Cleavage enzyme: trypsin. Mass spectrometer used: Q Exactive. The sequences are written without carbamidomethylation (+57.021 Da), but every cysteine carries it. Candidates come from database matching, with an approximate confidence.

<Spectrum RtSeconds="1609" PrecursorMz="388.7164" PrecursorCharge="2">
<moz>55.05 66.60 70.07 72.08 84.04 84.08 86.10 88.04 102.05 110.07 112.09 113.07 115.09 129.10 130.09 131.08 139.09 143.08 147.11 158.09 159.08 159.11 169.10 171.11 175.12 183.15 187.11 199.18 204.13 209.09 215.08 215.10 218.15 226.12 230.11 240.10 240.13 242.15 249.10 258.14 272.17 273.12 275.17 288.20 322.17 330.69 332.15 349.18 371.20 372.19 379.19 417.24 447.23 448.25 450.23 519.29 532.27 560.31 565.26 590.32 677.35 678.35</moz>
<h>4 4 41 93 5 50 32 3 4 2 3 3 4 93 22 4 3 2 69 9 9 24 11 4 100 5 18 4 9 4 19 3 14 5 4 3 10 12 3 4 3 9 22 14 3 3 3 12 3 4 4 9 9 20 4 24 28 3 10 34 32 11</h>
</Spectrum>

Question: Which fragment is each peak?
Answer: imm(V) at 72.08; imm(R-NH3) at 112.09; int(AA-CO) at 115.09; int(SA-CO) at 131.08; int(AA) at 143.08; y1-NH3 at 158.09; int(SA) at 159.08; a2 at 159.11; b2-H2O at 169.10; int(AV) at 171.11; y1 at 175.12; b2 at 187.11; int(SAA) at 230.11; b3-H2O at 240.13; int(AAV) at 242.15; b3 at 258.14; y3-NH3 at 332.15; y3 at 349.18; y4 at 448.25; y5 at 519.29; y6 at 590.32; y7 at 677.35

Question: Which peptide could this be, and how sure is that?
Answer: VSAAVSSR, probability 99%

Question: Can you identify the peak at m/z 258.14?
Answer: What appears at m/z 258.14 is b3, namely the first 3 residues (VSA), charge 1+.

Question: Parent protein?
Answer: Erythrocyte membrane protein band 4.1 like 1 (EPB41L1, F6UAX5, Macaca mulatta), residues 843 to 850 (shared; other genes: 1).

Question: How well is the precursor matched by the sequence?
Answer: The m/z should be 388.7167 in theory, so the error is -0.7 ppm.

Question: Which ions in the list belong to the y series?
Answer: y1, y3, y4, y5, y6 and y7.